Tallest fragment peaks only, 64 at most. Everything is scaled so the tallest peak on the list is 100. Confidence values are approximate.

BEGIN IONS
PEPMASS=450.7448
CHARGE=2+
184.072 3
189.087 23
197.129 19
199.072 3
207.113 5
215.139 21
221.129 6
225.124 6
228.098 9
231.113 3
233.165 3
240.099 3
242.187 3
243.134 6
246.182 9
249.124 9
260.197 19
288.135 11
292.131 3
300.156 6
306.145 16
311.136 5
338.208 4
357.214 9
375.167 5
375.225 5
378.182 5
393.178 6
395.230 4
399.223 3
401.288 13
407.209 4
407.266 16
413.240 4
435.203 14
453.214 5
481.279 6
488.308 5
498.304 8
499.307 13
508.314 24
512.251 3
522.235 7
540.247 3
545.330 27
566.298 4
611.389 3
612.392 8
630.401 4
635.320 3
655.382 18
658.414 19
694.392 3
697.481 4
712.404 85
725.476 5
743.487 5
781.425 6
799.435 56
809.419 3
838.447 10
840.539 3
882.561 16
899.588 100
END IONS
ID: TSGFTFLK (99%)
PTMs: none | Elemental formula: C43H65N9O12 | Calculated monoisotopic mass: 899.4753 Da | Precursor mass error: -0.2 ppm | Matched intensity: 42% | Backbone bonds with an ion: 6 of 7 | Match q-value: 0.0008 | Source protein: Nucleoporin NUP159 (NUP159, P40477) | Protein's organism: Saccharomyces cerevisiae | Neutral mass: 899.475 Da | Peptide ends: one end was not made by the enzyme | Order not shown by the fragments: L7-K8
Identified fragments: b2 (189.087) | b3-H2O (228.098) | y2-H2O (242.187) | y2 (260.197) | GFT-H2O internal (288.135) | SGF internal (292.131) | GFT internal (306.145) | b4-H2O (375.167) | b4 (393.178) | y3 (407.266) | GFTF internal (453.214) | y4 (508.314) | y5 (655.382) | y6-H2O (694.392) | y6 (712.404) | y7-H2O (781.425) | y7 (799.435)

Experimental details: Sample source (organism): Saccharomyces cerevisiae. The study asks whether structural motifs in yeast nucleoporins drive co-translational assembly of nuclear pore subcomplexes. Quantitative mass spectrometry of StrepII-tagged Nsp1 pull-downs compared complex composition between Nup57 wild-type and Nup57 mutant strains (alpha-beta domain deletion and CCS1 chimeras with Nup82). Experimental condition: material: affinity pull-down eluate. Digestion protease: trypsin. The peptides were measured on Orbitrap Fusion Lumos. Processing: isotope clusters collapsed and converted to charge 1; other peaks left as measured.